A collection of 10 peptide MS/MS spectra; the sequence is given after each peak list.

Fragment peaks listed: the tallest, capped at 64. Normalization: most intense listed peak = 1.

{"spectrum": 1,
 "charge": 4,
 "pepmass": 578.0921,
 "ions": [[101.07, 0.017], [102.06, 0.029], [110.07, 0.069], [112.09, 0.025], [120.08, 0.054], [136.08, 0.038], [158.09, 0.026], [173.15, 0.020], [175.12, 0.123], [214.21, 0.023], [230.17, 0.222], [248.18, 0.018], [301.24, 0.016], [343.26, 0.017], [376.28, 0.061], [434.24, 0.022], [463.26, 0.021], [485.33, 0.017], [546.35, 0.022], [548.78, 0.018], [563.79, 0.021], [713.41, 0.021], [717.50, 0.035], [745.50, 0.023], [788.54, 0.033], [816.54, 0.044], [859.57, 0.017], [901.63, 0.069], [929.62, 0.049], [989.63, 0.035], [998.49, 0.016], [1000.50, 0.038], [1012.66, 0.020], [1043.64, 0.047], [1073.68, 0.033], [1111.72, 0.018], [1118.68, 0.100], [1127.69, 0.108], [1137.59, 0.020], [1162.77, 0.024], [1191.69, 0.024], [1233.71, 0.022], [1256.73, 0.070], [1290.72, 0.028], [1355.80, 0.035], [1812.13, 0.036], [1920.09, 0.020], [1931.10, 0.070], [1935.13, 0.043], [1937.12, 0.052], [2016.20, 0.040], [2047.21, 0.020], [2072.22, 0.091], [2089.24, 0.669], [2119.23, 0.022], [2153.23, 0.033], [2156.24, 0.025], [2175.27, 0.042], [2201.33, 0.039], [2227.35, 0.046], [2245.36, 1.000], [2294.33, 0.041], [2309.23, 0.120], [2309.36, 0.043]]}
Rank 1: (tmt)-GTK(tmt)ALM(ox)DEVVK(tmt)ATSR - 90%
PTMs: a TMT 6/10/11-plex tag on the N-terminus, a TMT 6/10/11-plex tag on K3, oxidation on M6 and a TMT 6/10/11-plex tag on K11 | Backbone bonds with an ion: 8 of 14 | Source protein: Phosphoglycerate kinase 1 (PGK1, P00558) | Location: 351-365 | Taxon: Homo sapiens | Order not shown by the fragments: G1-K3, V9-K11, A12-S14
Fragment assignments:
E immonium: 102.06
R-NH3 immonium: 112.09
y1-NH3: 158.09
y1: 175.12
intact tag: 230.17
y4: 434.24
a3: 717.50
b3: 745.50
a4: 788.54
b4: 816.54
a5: 901.63
b5: 929.62
y7: 989.63
b6-CH4SO: 1012.66
y8: 1118.68
b7-CH4SO: 1127.69
b7: 1191.69
y9: 1233.71
b8-CH4SO: 1256.73
b9-CH4SO: 1355.80
b11-CH4SO: 1812.13
prec: 2309.36

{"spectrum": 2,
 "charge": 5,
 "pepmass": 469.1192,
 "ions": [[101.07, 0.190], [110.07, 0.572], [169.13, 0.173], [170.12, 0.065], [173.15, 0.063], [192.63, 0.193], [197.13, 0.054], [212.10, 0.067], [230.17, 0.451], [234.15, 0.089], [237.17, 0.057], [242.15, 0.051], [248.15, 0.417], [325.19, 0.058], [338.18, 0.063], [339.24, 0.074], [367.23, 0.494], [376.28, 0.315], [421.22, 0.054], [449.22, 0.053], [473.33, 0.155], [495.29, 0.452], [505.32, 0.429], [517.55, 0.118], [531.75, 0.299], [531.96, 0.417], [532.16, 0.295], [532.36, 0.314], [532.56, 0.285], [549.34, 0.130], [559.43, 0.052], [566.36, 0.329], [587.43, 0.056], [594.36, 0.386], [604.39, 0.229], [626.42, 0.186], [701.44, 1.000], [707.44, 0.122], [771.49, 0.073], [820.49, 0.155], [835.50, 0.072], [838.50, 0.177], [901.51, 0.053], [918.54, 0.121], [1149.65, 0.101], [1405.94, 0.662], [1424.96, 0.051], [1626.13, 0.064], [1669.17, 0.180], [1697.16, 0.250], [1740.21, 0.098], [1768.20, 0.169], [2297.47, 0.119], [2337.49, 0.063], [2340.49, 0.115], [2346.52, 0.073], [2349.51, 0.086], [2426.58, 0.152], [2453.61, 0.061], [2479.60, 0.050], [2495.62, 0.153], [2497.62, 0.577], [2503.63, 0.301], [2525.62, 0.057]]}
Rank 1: (tmt)-K(tmt)PK(tmt)K(tmt)VAGAATPK(tmt) - 90%
PTMs: a TMT 6/10/11-plex tag on the N-terminus, a TMT 6/10/11-plex tag on K1, a TMT 6/10/11-plex tag on K3, a TMT 6/10/11-plex tag on K4 and a TMT 6/10/11-plex tag on K12 | Backbone bonds with an ion: 6 of 11 | Source protein: Histone H1.3 (H1-3, P16402) | Location: 138-149 | Taxon: Homo sapiens | Order not shown by the fragments: P2-G7
Fragment assignments:
intact tag: 230.17
y2²⁺: 237.17
y1: 376.28
y2: 473.33
a1: 559.43
b1: 587.43
b7: 1626.13
a8: 1669.17
b8: 1697.16
a9: 1740.21
b9: 1768.20

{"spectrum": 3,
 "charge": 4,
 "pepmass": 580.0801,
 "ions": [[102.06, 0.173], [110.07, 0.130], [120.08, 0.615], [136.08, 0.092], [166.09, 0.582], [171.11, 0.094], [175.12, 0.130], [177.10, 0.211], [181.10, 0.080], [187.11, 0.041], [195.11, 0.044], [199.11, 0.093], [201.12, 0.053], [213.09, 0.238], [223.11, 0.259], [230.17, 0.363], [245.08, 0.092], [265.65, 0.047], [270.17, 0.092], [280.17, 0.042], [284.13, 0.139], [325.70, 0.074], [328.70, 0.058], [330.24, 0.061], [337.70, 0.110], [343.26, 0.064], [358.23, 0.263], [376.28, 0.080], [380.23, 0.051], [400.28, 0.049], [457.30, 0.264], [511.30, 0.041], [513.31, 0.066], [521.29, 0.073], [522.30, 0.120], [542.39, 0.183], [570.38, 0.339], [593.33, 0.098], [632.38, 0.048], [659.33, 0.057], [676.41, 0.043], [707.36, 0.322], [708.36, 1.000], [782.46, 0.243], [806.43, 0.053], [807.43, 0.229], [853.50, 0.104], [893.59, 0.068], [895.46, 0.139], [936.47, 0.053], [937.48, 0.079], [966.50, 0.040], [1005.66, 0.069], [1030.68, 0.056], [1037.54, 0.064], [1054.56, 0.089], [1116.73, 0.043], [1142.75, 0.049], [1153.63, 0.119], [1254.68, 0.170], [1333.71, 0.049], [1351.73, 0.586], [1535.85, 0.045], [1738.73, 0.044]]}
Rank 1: (tmt)-LGGIPDALPTVAAPRPVC(cam)QR - 99%
PTMs: a TMT 6/10/11-plex tag on the N-terminus and carbamidomethylation on C18 | Backbone bonds with an ion: 12 of 19 | Source protein: Programmed cell death protein 2-like (PDCD2L, Q9BRP1) | Location: 32-51 | Taxon: Homo sapiens | Order not shown by the fragments: P5-D6, A12-R15, P16-Q19
Fragment assignments:
y1: 175.12
intact tag: 230.17
internal-PDA: 284.13
b1: 343.26
b2: 400.28
b3: 457.30
a4: 542.39
b4: 570.38
y5: 659.33
b6: 782.46
b7: 853.50
y7-NH3: 895.46
y8-NH3: 966.50
y9-NH3: 1037.54
y9: 1054.56
y10: 1153.63
y11: 1254.68
y12-H2O: 1333.71
y12: 1351.73
y14: 1535.85

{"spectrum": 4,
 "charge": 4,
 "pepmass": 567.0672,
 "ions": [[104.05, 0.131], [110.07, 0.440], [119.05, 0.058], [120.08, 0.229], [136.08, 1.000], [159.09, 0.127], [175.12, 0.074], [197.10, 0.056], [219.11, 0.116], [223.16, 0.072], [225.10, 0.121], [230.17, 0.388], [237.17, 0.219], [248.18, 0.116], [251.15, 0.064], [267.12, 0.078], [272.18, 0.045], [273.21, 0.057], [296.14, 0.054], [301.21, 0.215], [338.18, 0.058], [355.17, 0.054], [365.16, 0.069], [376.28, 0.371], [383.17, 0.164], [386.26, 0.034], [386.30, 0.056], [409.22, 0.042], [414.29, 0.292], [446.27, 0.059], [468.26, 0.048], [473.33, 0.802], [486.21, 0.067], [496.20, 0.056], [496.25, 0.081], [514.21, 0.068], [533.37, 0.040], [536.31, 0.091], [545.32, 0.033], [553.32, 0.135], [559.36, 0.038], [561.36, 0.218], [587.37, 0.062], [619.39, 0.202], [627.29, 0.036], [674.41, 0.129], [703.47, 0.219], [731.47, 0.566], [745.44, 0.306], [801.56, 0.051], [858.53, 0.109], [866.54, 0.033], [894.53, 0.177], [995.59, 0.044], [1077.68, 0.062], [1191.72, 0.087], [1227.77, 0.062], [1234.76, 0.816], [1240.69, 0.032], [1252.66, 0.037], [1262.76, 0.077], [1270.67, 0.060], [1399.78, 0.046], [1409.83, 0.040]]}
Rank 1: (tmt)-ALFGLYMSASHIASNPK(tmt) - 99%
PTMs: a TMT 6/10/11-plex tag on the N-terminus and a TMT 6/10/11-plex tag on K17 | Backbone bonds with an ion: 13 of 16 | Source protein: ER membrane protein complex subunit 2 (EMC2, Q15006) | Location: 228-244 | Taxon: Homo sapiens | Order not shown by the fragments: G4-L5, S8-S10
Fragment assignments:
M immonium: 104.05
H immonium: 110.07
F immonium: 120.08
Y immonium: 136.08
internal-SH-CO: 197.10
internal-HI-CO: 223.16
internal-SH: 225.10
intact tag: 230.17
y2²⁺: 237.17
internal-HI: 251.15
a1: 273.21
internal-ASH: 296.14
b1: 301.21
internal-SHI: 338.18
y1: 376.28
internal-SASH: 383.17
a2: 386.30
internal-ASHI: 409.22
b2: 414.29
y2: 473.33
a3: 533.37
b3: 561.36
y3: 587.37
y4: 674.41
a5: 703.47
b5: 731.47
y5: 745.44
y6: 858.53
a6: 866.54
b6: 894.53
y7: 995.59
y10: 1240.69
b10-H2O: 1252.66
b10: 1270.67

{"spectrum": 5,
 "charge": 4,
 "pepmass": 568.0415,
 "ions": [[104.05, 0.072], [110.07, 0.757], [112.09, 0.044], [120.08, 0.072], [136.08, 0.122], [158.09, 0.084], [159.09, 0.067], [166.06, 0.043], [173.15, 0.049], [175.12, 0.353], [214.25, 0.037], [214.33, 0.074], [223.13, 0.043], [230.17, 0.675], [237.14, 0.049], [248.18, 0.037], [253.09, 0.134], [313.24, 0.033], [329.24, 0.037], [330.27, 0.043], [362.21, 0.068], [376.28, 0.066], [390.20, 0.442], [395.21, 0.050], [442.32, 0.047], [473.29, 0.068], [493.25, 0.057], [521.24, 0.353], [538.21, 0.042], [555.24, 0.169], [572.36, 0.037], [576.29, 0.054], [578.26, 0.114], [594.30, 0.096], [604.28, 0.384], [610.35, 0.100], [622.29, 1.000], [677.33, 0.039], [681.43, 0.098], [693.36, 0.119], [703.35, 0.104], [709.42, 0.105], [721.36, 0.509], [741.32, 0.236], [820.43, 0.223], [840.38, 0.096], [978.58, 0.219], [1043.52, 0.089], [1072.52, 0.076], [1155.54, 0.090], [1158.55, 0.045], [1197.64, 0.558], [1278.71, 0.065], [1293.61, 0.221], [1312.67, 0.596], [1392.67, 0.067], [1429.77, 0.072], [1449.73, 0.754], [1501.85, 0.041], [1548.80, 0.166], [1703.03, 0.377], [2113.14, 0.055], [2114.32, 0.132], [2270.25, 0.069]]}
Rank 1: (tmt)-C(cam)MTVVHDK(tmt)VWC(cam)GYR - 99%
PTMs: a TMT 6/10/11-plex tag on the N-terminus, carbamidomethylation on C1, a TMT 6/10/11-plex tag on K8 and carbamidomethylation on C11 | Backbone bonds with an ion: 12 of 13 | Source protein: C-Jun-amino-terminal kinase-interacting protein 4 (SPAG9, O60271) | Location: 1052-1065 | Taxon: Homo sapiens | Order not shown by the fragments: G12-Y13
Fragment assignments:
M immonium: 104.05
H immonium: 110.07
R-NH3 immonium: 112.09
Y immonium: 136.08
y1-NH3: 158.09
W immonium: 159.09
y1: 175.12
intact tag: 230.17
internal-VH: 237.14
internal-HD: 253.09
a1: 362.21
b1: 390.20
y3: 395.21
internal-DK(tmt): 473.29
a2: 493.25
b2: 521.24
y4-NH3: 538.21
y4: 555.24
internal-DK(tmt)V: 572.36
a3: 594.30
b3-H2O: 604.28
internal-HDK(tmt): 610.35
b3: 622.29
a4: 693.36
b4-H2O: 703.35
internal-VHDK(tmt): 709.42
b4: 721.36
y5: 741.32
b5: 820.43
y6: 840.38
b7: 1072.52
y7: 1197.64
y8: 1312.67
b8: 1429.77
y9: 1449.73
y10: 1548.80

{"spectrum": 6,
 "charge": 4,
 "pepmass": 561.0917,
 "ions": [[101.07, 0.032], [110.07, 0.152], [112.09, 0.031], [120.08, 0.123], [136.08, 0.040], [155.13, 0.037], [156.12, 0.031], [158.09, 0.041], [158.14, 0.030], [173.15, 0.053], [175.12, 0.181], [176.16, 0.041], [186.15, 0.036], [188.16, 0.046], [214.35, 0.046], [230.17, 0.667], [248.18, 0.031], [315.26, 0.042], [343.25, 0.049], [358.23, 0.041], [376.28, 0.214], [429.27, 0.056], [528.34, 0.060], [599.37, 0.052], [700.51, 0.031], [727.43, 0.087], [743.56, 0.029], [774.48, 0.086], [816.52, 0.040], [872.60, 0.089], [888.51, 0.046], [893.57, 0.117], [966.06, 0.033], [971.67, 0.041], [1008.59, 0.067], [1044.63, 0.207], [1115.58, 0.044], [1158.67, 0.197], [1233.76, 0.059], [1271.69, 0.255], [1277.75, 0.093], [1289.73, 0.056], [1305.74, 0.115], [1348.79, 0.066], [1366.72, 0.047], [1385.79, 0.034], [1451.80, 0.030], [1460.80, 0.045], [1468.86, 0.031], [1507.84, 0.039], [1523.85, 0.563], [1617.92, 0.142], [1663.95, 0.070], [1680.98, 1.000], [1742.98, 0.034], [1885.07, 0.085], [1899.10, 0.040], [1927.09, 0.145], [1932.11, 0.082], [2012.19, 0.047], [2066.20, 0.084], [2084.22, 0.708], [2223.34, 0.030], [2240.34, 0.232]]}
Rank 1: (tmt)-IK(tmt)ATVFDDC(cam)K(tmt)K(tmt) - 99%
PTMs: a TMT 6/10/11-plex tag on the N-terminus, a TMT 6/10/11-plex tag on K2, carbamidomethylation on C9, a TMT 6/10/11-plex tag on K10 and a TMT 6/10/11-plex tag on K11 | Backbone bonds with an ion: 7 of 10 | Source protein: Syntaxin-binding protein 3 (STXBP3, O00186) | Location: 18-28 | Taxon: Homo sapiens | Order not shown by the fragments: A3-T4, F6-D7, C9-K10
Fragment assignments:
F immonium: 120.08
intact tag: 230.17
a1: 315.26
b1: 343.25
y1: 376.28
b2: 700.51
a3: 743.56
b4: 872.60
y3: 893.57
b5: 971.67
y4: 1008.59
b7: 1233.76
b8: 1348.79
y10: 1899.10

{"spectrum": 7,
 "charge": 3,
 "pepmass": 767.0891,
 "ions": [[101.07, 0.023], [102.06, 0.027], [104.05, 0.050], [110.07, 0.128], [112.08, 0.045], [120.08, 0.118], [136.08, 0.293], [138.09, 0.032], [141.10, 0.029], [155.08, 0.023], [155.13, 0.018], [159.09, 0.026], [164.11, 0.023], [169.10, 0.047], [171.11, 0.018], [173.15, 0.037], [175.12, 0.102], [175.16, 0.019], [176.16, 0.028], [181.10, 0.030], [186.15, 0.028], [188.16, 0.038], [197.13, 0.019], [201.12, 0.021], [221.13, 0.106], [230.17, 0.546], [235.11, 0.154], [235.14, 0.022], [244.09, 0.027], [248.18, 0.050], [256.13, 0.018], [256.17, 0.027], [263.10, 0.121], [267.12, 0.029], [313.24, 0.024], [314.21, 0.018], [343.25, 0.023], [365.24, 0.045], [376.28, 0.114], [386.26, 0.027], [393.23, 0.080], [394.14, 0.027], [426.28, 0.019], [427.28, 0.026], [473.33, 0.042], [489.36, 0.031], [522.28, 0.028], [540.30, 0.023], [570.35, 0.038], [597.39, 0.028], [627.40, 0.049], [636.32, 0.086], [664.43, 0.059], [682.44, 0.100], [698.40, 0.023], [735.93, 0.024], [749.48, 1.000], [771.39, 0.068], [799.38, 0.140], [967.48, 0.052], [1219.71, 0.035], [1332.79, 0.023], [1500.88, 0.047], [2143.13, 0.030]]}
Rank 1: (tmt)-YEGGYPALTEVMNK(tmt)LR - 90%
PTMs: a TMT 6/10/11-plex tag on the N-terminus and a TMT 6/10/11-plex tag on K14 | Backbone bonds with an ion: 7 of 15 | Source protein: Protein NipSnap homolog 2 (NIPSNAP2, O75323) | Location: 130-145 | Taxon: Homo sapiens | Order not shown by the fragments: P6-A7, T9-L15
Fragment assignments:
E immonium: 102.06
M immonium: 104.05
Y immonium: 136.08
y1: 175.12
intact tag: 230.17
internal-EGG: 244.09
a1: 365.24
b1: 393.23
b2: 522.28
b4: 636.32
a5: 771.39
b5: 799.38
b7: 967.48
y8: 1219.71
y9: 1332.79
y11: 1500.88

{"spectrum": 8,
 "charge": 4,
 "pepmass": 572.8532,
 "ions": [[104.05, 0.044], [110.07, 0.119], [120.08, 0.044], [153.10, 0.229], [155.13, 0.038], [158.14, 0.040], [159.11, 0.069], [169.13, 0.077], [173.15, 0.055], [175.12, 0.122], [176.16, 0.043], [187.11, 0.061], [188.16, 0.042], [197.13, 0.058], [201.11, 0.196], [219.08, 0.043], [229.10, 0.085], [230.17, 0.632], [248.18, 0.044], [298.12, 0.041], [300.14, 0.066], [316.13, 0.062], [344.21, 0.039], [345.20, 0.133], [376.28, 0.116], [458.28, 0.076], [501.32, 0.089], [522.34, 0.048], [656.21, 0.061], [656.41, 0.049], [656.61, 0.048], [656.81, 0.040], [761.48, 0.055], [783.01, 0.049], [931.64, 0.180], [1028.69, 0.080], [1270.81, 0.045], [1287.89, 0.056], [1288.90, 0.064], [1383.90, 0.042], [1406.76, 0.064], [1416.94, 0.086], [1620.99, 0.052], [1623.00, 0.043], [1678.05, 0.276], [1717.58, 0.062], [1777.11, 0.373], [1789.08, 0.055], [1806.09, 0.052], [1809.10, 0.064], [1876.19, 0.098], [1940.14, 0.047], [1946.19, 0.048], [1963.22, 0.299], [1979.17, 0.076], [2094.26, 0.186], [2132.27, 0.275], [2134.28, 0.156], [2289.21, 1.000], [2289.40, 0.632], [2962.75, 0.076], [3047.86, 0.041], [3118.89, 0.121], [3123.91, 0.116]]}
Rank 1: (tmt)-NLTLK(tmt)IEQETQK(tmt)R - 90%
PTMs: a TMT 6/10/11-plex tag on the N-terminus, a TMT 6/10/11-plex tag on K5 and a TMT 6/10/11-plex tag on K12 | Backbone bonds with an ion: 5 of 12 | Source protein: Rho-associated protein kinase 2 (ROCK2, O75116) | Location: 791-803 | Taxon: Homo sapiens | Order not shown by the fragments: L2-K5, I6-E7, Q8-E9, T10-K12
Fragment assignments:
y1: 175.12
intact tag: 230.17
b1: 344.21
y4: 761.48
b5: 1028.69
b7: 1270.81

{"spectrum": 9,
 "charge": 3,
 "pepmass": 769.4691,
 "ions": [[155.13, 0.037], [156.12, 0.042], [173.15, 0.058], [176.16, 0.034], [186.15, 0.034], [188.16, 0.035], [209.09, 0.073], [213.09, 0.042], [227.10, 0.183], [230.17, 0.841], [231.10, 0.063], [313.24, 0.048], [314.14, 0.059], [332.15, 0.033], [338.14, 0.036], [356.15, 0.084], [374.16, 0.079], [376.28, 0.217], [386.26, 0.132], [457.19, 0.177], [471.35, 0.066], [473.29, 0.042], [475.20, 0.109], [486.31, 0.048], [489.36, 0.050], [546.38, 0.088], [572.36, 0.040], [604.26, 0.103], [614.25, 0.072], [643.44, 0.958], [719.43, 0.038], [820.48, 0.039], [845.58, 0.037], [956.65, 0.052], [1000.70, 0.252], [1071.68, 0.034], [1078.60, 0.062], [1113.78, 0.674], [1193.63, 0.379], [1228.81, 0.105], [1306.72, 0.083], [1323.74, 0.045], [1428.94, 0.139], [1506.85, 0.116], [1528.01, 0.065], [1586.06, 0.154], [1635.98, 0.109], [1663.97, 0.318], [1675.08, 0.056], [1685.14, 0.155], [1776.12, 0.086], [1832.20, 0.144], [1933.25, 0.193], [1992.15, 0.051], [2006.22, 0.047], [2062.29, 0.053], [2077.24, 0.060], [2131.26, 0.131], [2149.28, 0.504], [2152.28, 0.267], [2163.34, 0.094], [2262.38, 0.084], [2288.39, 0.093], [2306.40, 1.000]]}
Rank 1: (ac)-TTETFVK(tmt)DIK(tmt)PGLK(tmt) - 99%
PTMs: acetylation on the N-terminus, a TMT 6/10/11-plex tag on K7, a TMT 6/10/11-plex tag on K10 and a TMT 6/10/11-plex tag on K14 | Backbone bonds with an ion: 13 of 13 | Source protein: SOSS complex subunit B1 (NABP2, Q9BQ15) | Location: 2-15 | Taxon: Homo sapiens | Order not shown by the fragments: none
Fragment assignments:
internal-TE-H2O: 213.09
b2-H2O: 227.10
intact tag: 230.17
internal-TE: 231.10
internal-TET-H2O: 314.14
internal-TET: 332.15
b3-H2O: 356.15
b3: 374.16
y1: 376.28
b4-H2O: 457.19
y2-H2O: 471.35
internal-K(tmt)D: 473.29
b4: 475.20
y2: 489.36
y3: 546.38
internal-VK(tmt)D: 572.36
b5-H2O: 604.26
y4: 643.44
internal-FVK(tmt)D: 719.43
y5: 1000.70
b7: 1078.60
y6: 1113.78
b8: 1193.63
y7: 1228.81
b9: 1306.72
y8: 1586.06
a10: 1635.98
b10: 1663.97
y9: 1685.14
y10: 1832.20
y11: 1933.25
y12: 2062.29
y13: 2163.34
prec: 2306.40

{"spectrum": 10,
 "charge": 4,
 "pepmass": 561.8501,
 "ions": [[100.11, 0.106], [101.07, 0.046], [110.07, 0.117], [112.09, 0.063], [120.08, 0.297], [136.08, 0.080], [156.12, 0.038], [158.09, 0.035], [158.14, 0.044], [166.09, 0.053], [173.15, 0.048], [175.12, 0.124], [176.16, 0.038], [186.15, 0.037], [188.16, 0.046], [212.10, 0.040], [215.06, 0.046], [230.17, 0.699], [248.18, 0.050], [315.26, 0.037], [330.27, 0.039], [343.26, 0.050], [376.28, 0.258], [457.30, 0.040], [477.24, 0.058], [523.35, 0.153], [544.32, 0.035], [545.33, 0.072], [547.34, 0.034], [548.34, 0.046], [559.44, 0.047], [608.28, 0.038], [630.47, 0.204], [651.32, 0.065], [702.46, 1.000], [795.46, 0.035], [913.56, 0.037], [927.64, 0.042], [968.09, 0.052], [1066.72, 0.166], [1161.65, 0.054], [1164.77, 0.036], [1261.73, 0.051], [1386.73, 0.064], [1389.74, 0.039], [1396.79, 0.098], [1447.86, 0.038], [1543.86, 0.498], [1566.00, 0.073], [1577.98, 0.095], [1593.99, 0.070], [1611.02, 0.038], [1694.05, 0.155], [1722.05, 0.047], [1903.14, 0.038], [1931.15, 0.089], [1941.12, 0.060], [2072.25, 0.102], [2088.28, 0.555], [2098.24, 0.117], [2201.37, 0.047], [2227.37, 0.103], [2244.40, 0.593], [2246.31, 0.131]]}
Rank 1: (tmt)-INLK(tmt)RPPTAGSQFK(tmt) - 99%
PTMs: a TMT 6/10/11-plex tag on the N-terminus, a TMT 6/10/11-plex tag on K4 and a TMT 6/10/11-plex tag on K14 | Backbone bonds with an ion: 8 of 13 | Source protein: Unconventional myosin-Ib (MYO1B, O43795) | Location: 562-575 | Taxon: Homo sapiens | Order not shown by the fragments: L3-K4, P6-A9, G10-S11
Fragment assignments:
Q immonium: 101.07
R-NH3 immonium: 112.09
F immonium: 120.08
intact tag: 230.17
a1: 315.26
b1: 343.26
y1: 376.28
b2: 457.30
y2: 523.35
y5: 795.46
b4: 927.64
b5-NH3: 1066.72
y9: 1161.65
a11: 1566.00
b11: 1593.99
a12: 1694.05
b12: 1722.05
prec: 2244.40

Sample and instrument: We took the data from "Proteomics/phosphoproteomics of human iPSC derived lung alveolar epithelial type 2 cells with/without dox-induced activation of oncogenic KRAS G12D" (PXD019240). The material is from Homo sapiens. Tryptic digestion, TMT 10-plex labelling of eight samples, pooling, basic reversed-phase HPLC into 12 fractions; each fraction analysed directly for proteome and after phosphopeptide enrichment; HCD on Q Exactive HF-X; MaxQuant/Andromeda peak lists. Protein cleavage by trypsin. Recorded on Q Exactive HF-X. Fragment peaks have been charge-reduced to 1+ wherever their charge could be determined.